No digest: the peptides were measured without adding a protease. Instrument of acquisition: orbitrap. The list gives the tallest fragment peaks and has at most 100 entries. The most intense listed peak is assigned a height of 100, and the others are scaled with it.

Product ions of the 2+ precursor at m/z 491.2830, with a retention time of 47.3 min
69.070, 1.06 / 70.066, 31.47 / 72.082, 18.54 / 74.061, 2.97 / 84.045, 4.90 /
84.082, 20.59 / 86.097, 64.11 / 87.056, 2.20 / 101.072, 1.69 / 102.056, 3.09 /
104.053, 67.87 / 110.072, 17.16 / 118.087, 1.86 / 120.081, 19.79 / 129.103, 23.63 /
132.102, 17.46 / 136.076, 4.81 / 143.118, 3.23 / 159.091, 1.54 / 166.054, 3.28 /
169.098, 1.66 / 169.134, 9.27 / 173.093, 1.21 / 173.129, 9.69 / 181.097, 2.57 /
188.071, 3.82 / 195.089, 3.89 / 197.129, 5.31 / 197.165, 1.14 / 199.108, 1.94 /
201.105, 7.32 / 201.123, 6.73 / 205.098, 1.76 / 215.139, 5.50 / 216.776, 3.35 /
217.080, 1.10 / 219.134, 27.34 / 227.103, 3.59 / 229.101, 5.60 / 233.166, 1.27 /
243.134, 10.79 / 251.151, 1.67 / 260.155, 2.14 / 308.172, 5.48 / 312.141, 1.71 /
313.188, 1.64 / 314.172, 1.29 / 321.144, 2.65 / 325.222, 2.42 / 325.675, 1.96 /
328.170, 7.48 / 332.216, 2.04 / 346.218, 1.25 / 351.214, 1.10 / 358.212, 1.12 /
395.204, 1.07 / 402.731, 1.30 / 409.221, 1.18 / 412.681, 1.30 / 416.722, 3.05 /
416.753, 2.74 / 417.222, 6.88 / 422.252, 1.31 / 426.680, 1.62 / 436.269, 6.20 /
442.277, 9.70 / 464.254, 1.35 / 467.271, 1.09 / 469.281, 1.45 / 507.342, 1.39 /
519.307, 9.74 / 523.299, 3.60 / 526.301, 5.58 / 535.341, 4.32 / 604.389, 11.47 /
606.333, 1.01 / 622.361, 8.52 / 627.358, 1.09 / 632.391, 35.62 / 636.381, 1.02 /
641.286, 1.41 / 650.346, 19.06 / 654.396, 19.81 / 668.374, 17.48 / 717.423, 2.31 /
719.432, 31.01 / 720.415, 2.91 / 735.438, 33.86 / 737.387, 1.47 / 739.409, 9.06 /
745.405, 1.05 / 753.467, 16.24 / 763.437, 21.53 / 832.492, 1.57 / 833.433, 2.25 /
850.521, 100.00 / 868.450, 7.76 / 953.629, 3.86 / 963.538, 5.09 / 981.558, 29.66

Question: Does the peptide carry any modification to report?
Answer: No, nothing to report.

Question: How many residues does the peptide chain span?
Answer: 9 residues long.

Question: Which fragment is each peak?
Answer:
70.066 immonium P
72.082 immonium V
84.082 immonium K-NH3
86.097 immonium L/I
104.053 immonium M
110.072 immonium H
132.102 y1
169.134 PV-CO internal
195.089 GH internal
197.129 PV internal
201.105 a2
201.123 y2-H2O
219.134 y2
229.101 b2
251.151 HI internal
308.172 GHI internal
325.222 PVK internal
325.675 b6^2
328.170 b3
332.216 y3
395.204 GHIS internal
416.722 b8-H2O^2
416.753 y8-H2O^2
417.222 b8-NH3^2
422.252 VKGH internal
436.269 KGHI internal
469.281 y4
519.307 PVKGH internal
526.301 y5
632.391 PVKGHI internal
636.381 y6-H2O
650.346 b6
654.396 y6
735.438 a7
753.467 y7
763.437 b7
833.433 b8-NH3
850.521 y8
981.558 precursor

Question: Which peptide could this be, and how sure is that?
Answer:
* MPVKGHISI [secure]

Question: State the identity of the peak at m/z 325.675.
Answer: m/z 325.675 corresponds to b6^2, i.e. the first 6 residues (MPVKGH), charge 2+.

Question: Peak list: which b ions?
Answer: b2, b3, b6 and b7.

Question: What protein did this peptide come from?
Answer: Histone acetyltransferase KAT6A (KAT6A, Q92794), residues 1849 to 1857.

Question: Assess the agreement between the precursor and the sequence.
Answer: Error in ppm: +3.8 (calculated m/z 491.2811).